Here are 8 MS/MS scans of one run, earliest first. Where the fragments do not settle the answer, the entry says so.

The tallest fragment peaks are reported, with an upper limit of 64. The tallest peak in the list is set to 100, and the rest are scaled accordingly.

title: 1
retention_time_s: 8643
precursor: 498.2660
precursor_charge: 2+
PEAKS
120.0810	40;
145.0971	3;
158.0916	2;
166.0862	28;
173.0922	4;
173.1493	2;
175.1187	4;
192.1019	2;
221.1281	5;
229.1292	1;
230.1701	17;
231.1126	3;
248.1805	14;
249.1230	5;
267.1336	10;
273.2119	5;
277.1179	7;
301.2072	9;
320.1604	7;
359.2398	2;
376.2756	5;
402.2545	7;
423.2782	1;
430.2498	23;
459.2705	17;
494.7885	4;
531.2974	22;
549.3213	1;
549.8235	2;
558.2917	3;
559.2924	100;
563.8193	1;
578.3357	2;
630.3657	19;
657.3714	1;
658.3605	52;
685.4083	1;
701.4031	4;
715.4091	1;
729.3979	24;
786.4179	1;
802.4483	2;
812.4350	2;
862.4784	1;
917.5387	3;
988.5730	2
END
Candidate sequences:
  (tmt)-AEEVATF, 99%
Peak identities: 166.0862 y1, 267.1336 y2, 301.2072 b1, 430.2498 b2, 559.2924 b3, 658.3605 b4, 729.3979 b5, 249.1230 y2-H2O, 320.1604 y3-H2O, 812.4350 b6-H2O, 273.2119 a1, 402.2545 a2, 531.2974 a3, 630.3657 a4, 701.4031 a5, 145.0971 int. AT-CO, 173.0922 int. AT, 120.0810 imm F, 230.1701 cleaved tag

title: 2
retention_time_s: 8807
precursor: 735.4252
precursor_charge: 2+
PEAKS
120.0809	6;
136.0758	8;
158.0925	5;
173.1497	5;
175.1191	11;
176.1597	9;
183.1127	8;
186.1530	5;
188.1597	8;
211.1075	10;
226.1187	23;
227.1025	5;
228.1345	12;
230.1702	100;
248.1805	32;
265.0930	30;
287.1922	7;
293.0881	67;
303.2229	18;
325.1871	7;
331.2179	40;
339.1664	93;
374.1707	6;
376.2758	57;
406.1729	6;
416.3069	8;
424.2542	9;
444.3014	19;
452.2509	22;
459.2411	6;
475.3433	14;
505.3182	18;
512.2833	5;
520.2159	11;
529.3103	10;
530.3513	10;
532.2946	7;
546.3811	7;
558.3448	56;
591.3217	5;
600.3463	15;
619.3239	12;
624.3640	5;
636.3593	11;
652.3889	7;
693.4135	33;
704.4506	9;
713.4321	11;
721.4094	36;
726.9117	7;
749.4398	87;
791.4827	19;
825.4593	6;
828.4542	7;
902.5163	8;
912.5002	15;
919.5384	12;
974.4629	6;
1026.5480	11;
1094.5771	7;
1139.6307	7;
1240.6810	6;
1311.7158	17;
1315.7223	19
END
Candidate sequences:
  (tmt)-TINYPFEK(tmt), 99%
Peak identities: 376.2758 y1, 505.3182 y2, 652.3889 y3, 749.4398 y4, 912.5002 y5, 1026.5480 y6, 1139.6307 y7, 331.2179 b1, 444.3014 b2, 558.3448 b3, 721.4094 b4, 1094.5771 b7, 303.2229 a1, 416.3069 a2, 530.3513 a3, 693.4135 a4, 726.9117 precursor-NH3²⁺, 374.1707 int. PFE, 120.0809 imm F, 136.0758 imm Y, 230.1702 cleaved tag

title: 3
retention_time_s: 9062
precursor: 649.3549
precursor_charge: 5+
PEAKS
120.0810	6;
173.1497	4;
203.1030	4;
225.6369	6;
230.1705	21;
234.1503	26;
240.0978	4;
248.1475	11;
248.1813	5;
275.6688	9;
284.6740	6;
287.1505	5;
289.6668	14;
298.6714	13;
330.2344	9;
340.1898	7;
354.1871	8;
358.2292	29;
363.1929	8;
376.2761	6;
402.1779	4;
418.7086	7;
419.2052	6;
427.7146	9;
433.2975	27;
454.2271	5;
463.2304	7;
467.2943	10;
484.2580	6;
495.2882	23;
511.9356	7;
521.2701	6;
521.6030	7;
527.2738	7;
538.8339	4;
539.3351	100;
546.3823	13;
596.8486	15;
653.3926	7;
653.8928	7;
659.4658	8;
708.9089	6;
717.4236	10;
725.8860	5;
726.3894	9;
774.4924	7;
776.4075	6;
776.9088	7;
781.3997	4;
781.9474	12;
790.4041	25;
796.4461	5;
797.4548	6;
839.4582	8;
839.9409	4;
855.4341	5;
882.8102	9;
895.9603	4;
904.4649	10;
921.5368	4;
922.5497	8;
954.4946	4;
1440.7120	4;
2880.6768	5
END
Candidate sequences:
  (tmt)-QHTEEAIRQQEVEQLDFRDLLGK(tmt) as its M+2 isotope, 99%
Peak identities: 376.2761 y1, 433.2975 y2, 546.3823 y3, 659.4658 y4, 330.2344 y4²⁺, 774.4924 y5, 539.3351 y7²⁺, 596.8486 y8²⁺, 653.3926 y9²⁺, 717.4236 y10²⁺, 781.9474 y11²⁺, 796.4461 y18³⁺, 839.4582 y19³⁺, 358.2292 b1, 495.2882 b2, 248.1475 b2²⁺, 298.6714 b3²⁺, 363.1929 b4²⁺, 427.7146 b5²⁺, 463.2304 b6²⁺, 725.8860 b10²⁺, 484.2580 b10³⁺, 790.4041 b11²⁺, 527.2738 b11³⁺, 839.9409 b12²⁺, 904.4649 b13²⁺, 708.9089 y10-NH3²⁺, 289.6668 b3-H2O²⁺, 354.1871 b4-H2O²⁺, 418.7086 b5-H2O²⁺, 419.2052 b5-NH3²⁺, 454.2271 b6-H2O²⁺, 781.3997 b11-H2O²⁺, 467.2943 a2, 120.0810 imm F, 230.1705 cleaved tag, 653.8928 y9²⁺ isotope, 726.3894 b10²⁺ isotope

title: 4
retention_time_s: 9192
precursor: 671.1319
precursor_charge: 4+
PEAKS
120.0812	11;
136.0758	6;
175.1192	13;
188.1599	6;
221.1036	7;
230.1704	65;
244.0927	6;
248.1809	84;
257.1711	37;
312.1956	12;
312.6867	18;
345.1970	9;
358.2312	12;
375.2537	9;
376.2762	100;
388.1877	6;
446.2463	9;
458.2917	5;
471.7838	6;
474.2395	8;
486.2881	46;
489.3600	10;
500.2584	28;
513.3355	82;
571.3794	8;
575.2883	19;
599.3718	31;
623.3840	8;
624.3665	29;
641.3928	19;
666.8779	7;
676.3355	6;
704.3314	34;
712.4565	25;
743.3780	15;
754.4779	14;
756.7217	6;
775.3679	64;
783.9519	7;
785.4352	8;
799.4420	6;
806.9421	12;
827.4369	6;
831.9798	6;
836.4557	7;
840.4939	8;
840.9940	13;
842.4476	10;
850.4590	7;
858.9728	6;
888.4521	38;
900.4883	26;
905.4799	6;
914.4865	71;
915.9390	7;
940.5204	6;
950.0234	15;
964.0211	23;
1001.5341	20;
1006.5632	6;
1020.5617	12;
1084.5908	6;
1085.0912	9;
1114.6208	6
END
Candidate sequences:
  (tmt)-DTEEALLINLRDSQVLQHK(tmt) as its M+1 isotope, 99%
Peak identities: 376.2762 y1, 513.3355 y2, 257.1711 y2²⁺, 641.3928 y3, 754.4779 y4, 783.9519 y11²⁺, 840.4939 y12²⁺, 345.1970 b1, 446.2463 b2, 575.2883 b3, 704.3314 b4, 775.3679 b5, 888.4521 b6, 1001.5341 b7, 1114.6208 b8, 806.9421 b12²⁺, 850.4590 b13²⁺, 914.4865 b14²⁺, 964.0211 b15²⁺, 1020.5617 b16²⁺, 1084.5908 b17²⁺, 623.3840 y3-H2O, 624.3665 y3-NH3, 312.6867 y3-NH3²⁺, 831.9798 y12-NH3²⁺, 905.4799 b14-H2O²⁺, 676.3355 a4, 230.1704 cleaved tag, 840.9940 y12²⁺ isotope, 1085.0912 b17²⁺ isotope

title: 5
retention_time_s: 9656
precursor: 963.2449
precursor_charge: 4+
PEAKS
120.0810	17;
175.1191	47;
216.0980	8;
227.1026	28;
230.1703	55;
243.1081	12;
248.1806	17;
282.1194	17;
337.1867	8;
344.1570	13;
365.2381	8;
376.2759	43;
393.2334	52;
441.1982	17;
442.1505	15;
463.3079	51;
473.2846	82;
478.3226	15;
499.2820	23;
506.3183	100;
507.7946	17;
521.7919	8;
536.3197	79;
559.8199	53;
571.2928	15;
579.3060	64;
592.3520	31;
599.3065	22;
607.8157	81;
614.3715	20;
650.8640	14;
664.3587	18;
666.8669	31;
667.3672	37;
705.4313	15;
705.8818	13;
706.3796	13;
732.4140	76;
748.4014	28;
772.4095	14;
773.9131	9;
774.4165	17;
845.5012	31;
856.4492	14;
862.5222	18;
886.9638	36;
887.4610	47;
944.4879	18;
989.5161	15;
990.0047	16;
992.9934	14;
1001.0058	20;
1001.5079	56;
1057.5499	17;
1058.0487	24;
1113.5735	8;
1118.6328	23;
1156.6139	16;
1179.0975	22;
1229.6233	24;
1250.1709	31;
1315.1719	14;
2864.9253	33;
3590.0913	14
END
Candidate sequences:
  (tmt)-YLPEIM(ox)NDGLTNQINNPEVDVDITRPDTFIR as its M+2 isotope, 45%
  (tmt)-YLPEIM(ox)NDGLTNQINN(deam)PEVDVDITRPDTFIR as its M+1 isotope, 20%
  (tmt)-YLPEIM(ox)NDGLTN(deam)QINNPEVDVDITRPDTFIR as its M+1 isotope, 15%
Either deamidation, or the instrument picked a heavier isotope.
Peak identities under the best match: 175.1191 y1, 536.3197 y4, 748.4014 y6, 1118.6328 y9, 559.8199 y9²⁺, 666.8669 y11²⁺, 773.9131 y13²⁺, 886.9638 y15²⁺, 1001.0058 y17²⁺, 1057.5499 y18²⁺, 393.2334 b1, 506.3183 b2, 732.4140 b4, 845.5012 b5, 365.2381 a1, 478.3226 a2, 344.1570 int. TNQ, 441.1982 int. PEVD, 120.0810 imm F, 230.1703 cleaved tag, 667.3672 y11²⁺ isotope, 774.4165 y13²⁺ isotope, 887.4610 y15²⁺ isotope, 1001.5079 y17²⁺ isotope, 1058.0487 y18²⁺ isotope

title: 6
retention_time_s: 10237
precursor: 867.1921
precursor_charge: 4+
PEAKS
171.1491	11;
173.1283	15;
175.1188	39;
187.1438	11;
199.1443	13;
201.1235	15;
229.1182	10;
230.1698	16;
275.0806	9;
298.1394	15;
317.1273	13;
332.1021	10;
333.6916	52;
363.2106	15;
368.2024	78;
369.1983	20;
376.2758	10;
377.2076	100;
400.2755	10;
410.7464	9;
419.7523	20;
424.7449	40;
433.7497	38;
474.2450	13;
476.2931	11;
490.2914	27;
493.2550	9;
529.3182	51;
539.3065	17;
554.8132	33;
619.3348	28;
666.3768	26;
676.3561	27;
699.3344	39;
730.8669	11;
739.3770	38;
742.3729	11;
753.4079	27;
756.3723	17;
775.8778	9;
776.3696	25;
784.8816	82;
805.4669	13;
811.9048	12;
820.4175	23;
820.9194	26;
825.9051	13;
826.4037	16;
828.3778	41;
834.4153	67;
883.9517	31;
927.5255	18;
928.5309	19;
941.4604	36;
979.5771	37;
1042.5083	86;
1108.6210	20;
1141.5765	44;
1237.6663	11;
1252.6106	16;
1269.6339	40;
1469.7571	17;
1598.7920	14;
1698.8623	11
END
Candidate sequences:
  (tmt)-GIEHSLIEENC(cam)GVVVESIQVTLEC(cam)GLGHR as its M+2 isotope, 99%
Peak identities: 175.1188 y1, 369.1983 y3, 539.3065 y5, 699.3344 y6, 828.3778 y7, 941.4604 y8, 1042.5083 y9, 1141.5765 y10, 1269.6339 y11, 1469.7571 y13, 1598.7920 y14, 400.2755 b2, 529.3182 b3, 666.3768 b4, 333.6916 b4²⁺, 753.4079 b5, 377.2076 b5²⁺, 433.7497 b6²⁺, 979.5771 b7, 490.2914 b7²⁺, 1108.6210 b8, 554.8132 b8²⁺, 1237.6663 b9, 619.3348 b9²⁺, 676.3561 b10²⁺, 756.3723 b11²⁺, 784.8816 b12²⁺, 834.4153 b13²⁺, 883.9517 b14²⁺, 1252.6106 y11-NH3, 368.2024 b5-H2O²⁺, 424.7449 b6-H2O²⁺, 775.8778 b12-H2O²⁺, 776.3696 b12-NH3²⁺, 825.9051 b13-NH3²⁺, 171.1491 int. VV-CO, 173.1283 int. SL-CO, 199.1443 int. VV, 201.1235 int. SL, 229.1182 int. VE, 275.0806 int. NC(cam), 317.1273 int. C(cam)GV, 332.1021 int. NC(cam)G, 230.1698 cleaved tag, 826.4037 b13-NH3²⁺ isotope

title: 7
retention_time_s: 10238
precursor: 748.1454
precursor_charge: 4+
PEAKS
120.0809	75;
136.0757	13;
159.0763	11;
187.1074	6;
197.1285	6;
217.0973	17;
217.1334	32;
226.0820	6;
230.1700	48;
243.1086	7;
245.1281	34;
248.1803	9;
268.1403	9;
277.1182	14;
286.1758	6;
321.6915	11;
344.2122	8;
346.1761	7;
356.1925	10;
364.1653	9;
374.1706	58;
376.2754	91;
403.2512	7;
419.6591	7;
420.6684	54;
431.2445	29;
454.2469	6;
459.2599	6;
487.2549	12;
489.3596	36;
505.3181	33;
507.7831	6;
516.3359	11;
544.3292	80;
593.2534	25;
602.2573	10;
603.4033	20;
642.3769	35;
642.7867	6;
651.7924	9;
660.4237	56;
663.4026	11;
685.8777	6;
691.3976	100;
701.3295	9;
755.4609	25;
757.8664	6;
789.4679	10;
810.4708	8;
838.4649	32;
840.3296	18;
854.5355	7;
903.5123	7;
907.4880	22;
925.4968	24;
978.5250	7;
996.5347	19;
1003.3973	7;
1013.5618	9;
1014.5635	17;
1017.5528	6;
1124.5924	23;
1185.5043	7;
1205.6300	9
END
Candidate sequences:
  (tmt)-NSLFFSAQPFEITASTNNEGNLK(tmt) as its M+2 isotope, 99%
Peak identities: 376.2754 y1, 489.3596 y2, 603.4033 y3, 660.4237 y4, 789.4679 y5, 903.5123 y6, 1017.5528 y7, 1205.6300 y9, 344.2122 b1, 431.2445 b2, 544.3292 b3, 691.3976 b4, 838.4649 b5, 925.4968 b6, 996.5347 b7, 1124.5924 b8, 907.4880 b6-H2O, 978.5250 b7-H2O, 403.2512 a2, 516.3359 a3, 663.4026 a4, 810.4708 a5, 159.0763 int. SA, 217.1334 int. PF-CO, 245.1281 int. PF, 277.1182 int. FE, 286.1758 int. ITA, 374.1706 int. PFE, 487.2549 int. PFEI, 120.0809 imm F, 230.1700 cleaved tag

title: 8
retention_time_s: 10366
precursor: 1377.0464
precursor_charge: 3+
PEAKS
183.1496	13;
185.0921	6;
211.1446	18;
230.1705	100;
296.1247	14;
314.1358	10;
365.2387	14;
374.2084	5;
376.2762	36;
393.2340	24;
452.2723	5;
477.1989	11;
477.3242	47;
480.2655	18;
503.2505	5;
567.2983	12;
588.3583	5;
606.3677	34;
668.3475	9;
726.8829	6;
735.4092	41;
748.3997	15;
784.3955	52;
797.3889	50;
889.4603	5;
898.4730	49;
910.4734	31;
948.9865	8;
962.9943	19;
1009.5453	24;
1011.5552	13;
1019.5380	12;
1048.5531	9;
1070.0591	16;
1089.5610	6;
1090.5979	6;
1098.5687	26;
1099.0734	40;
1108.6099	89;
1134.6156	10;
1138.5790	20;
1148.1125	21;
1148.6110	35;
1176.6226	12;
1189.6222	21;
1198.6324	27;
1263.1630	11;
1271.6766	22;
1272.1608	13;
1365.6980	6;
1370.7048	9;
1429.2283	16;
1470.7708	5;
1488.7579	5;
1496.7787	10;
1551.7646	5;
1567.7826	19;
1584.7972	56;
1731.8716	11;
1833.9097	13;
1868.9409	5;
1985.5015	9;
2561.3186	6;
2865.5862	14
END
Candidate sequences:
  (tmt)-YSSTEIVEGTRDPLFLTGVTFPSEYPIYEETK(tmt) as its M+2 isotope, 99%
Peak identities: 376.2762 y1, 477.3242 y2, 606.3677 y3, 735.4092 y4, 898.4730 y5, 1011.5552 y6, 1108.6099 y7, 1271.6766 y8, 1584.7972 y11, 1731.8716 y12, 393.2340 b1, 480.2655 b2, 567.2983 b3, 668.3475 b4, 797.3889 b5, 910.4734 b6, 1009.5453 b7, 1138.5790 b8, 726.8829 b11²⁺, 1567.7826 b12, 784.3955 b12²⁺, 889.4603 b14²⁺, 962.9943 b15²⁺, 1019.5380 b16²⁺, 1070.0591 b17²⁺, 1098.5687 b18²⁺, 1148.1125 b19²⁺, 1198.6324 b20²⁺, 1272.1608 b21²⁺, 588.3583 y3-H2O, 1090.5979 y7-H2O, 1089.5610 b18-H2O²⁺, 1189.6222 b20-H2O²⁺, 1263.1630 b21-H2O²⁺, 365.2387 a1, 452.2723 a2, 1370.7048 precursor-NH3³⁺, 183.1496 int. PL-CO, 185.0921 int. PS, 211.1446 int. PL, 296.1247 int. PSE-H2O, 314.1358 int. PSE, 374.2084 int. YPI, 477.1989 int. PSEY, 503.2505 int. EYPI, 230.1705 cleaved tag, 1099.0734 b18²⁺ isotope, 1148.6110 b19²⁺ isotope

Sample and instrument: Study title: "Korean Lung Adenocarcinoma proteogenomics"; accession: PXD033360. Taxon: Homo sapiens. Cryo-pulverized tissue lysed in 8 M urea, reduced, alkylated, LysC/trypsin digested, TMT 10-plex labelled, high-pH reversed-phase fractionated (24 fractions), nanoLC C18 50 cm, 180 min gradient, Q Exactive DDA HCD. Sample details: material: lung tissue; clinical group: never-smoker lung adenocarcinoma without EGFR or ALK alteration; extract: tryptic peptides, high-pH reversed-phase fraction, global proteome; fraction: 12. The proteins had been digested by trypsin. Setup: Q Exactive, HCD.